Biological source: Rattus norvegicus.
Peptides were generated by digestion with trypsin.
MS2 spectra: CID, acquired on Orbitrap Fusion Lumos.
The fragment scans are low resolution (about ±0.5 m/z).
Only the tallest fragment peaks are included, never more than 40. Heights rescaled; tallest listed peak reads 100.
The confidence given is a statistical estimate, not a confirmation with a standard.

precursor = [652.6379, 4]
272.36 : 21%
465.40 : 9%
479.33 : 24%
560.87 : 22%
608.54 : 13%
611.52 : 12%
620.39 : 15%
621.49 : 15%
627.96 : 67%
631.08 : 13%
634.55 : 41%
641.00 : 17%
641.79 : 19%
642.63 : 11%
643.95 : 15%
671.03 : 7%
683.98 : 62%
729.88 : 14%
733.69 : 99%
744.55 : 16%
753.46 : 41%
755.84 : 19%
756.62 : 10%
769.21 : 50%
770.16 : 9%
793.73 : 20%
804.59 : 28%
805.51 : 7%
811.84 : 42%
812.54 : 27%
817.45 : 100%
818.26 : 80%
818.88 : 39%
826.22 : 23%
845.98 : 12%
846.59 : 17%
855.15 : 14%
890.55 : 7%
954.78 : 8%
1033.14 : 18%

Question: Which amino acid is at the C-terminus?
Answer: Arginine [R].

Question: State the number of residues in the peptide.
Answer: 18 amino acid residues.

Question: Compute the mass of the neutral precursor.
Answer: 2606.522 Da, where the mass equals 4 times (m/z − 1.00728).

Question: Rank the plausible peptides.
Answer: [+229.1629]-LK[+229.1629]QEYFVVAATLQDVIRR
Estimated confidence: confident

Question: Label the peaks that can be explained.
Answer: 733.69 [b8^2+], 683.98 [b7^2+], 769.21 [b9^2+], 811.84 [b17^3+], 634.55 [b6^2+], 804.59 [b10^2+], 479.33 [b4^2+], 826.22 [y14^2+], 560.87 [b5^2+], 272.36 [y4^2+], 755.84 [y17^3+], 1033.14 [b14^2+], 744.55 [y13^2+], 621.49 [y11^2+], 855.15 [b11^2+], 845.98 [b11-H2O^2+], 954.78 [y16^2+], 890.55 [y15^2+], 671.03 [y12^2+]

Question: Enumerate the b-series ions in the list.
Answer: b4, b5, b6, b7, b8, b9, b10, b11, b14 and b17.

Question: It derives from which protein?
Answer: Glycogen phosphorylase, liver form (Pygl, P09811), residues 294 to 311.